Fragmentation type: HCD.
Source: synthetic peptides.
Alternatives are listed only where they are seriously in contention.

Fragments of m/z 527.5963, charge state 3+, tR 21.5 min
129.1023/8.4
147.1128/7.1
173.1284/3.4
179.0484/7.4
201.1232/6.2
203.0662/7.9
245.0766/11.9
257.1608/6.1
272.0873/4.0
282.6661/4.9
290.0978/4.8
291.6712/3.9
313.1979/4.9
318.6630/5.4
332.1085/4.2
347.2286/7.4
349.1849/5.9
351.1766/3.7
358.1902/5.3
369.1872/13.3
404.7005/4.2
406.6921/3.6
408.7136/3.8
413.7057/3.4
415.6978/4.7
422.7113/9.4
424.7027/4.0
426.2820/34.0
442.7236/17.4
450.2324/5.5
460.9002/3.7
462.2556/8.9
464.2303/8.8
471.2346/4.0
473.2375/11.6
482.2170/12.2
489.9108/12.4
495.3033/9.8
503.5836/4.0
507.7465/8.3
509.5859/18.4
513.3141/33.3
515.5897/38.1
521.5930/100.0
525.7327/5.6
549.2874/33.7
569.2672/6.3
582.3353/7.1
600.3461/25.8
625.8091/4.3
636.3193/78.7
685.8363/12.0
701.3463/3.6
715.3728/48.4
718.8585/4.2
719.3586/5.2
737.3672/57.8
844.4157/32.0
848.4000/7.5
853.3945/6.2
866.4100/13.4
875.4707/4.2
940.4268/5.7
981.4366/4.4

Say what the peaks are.
129.1023 is y1-H2O, 147.1128 is y1, 173.1284 is internal LS-CO, 201.1232 is internal LS, 203.0662 is internal SD, 245.0766 is internal DE, 257.1608 is b5^2, 272.0873 is internal SSD-H2O, 290.0978 is internal SSD, 291.6712 is b6-H2O^2, 313.1979 is b3, 318.6630 is y6^2, 332.1085 is internal SDE, 347.2286 is y3, 349.1849 is b7-H2O^2, 358.1902 is b7^2, 369.1872 is y7^2, 413.7057 is b8-H2O^2, 422.7113 is b8^2, 424.7027 is y8-H2O^2, 426.2820 is b4, 462.2556 is y4, 464.2303 is b9-H2O^2, 473.2375 is b9^2, 482.2170 is y9-H2O^2, 495.3033 is b5-H2O, 507.7465 is b10-H2O^2, 513.3141 is b5, 521.5930 is parent-H2O^3, 525.7327 is y10-H2O^2, 549.2874 is y5, 582.3353 is b6-H2O, 600.3461 is b6, 636.3193 is y6, 715.3728 is b7, 719.3586 is y7-H2O, 737.3672 is y7, 844.4157 is b8, 848.4000 is y8-H2O, 866.4100 is y8, 981.4366 is y9

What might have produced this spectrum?
1. RVGLSSDETSSDSLK, probability 99%